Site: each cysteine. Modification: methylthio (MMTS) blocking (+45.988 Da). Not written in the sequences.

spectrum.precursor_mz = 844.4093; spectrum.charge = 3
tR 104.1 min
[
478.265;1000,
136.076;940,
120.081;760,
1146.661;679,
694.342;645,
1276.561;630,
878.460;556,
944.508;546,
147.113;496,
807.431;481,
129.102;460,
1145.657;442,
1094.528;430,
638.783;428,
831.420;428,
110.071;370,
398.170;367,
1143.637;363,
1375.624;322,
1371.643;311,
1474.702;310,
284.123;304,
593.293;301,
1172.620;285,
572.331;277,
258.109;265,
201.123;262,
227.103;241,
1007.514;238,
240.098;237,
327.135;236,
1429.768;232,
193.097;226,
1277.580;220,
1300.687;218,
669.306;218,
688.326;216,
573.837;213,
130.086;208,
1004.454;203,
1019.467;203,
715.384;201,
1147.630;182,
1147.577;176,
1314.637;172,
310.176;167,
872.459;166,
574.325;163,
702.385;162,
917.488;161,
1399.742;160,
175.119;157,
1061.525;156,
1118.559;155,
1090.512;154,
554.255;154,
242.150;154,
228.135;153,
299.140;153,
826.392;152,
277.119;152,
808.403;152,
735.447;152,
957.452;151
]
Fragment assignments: y1-H2O = 129.102 | y1-NH3 = 130.086 | y1 = 147.113 | b4-H2O = 398.170 | y5 = 574.325 | y6 = 702.385 | y7 = 831.420 | y8 = 944.508 | b9 = 1004.454 | y10 = 1172.620 | y11 = 1300.687 | y12 = 1399.742
Candidates:
1. ASQEESMQIQVQDILEQNEALK - very likely, 90%
Modifications: none
Formula: C105H175N29O41S
Calculated monoisotopic mass: 2530.2221 Da
Taxon: Rattus norvegicus
Measured neutral mass: 2530.206 Da
Order not fixed by the main ion series: A1-I9, D13-I14, N18-L21

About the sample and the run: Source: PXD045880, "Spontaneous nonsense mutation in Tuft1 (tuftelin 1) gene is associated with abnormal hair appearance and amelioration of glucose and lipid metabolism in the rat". The sample was sourced from Rattus norvegicus. Sample details: strain: BXH6 recombinant inbred; material: liver; genotype: Tuft1 nonsense mutant. Digested with trypsin. Instrument and fragmentation method: Orbitrap Exploris 480, HCD.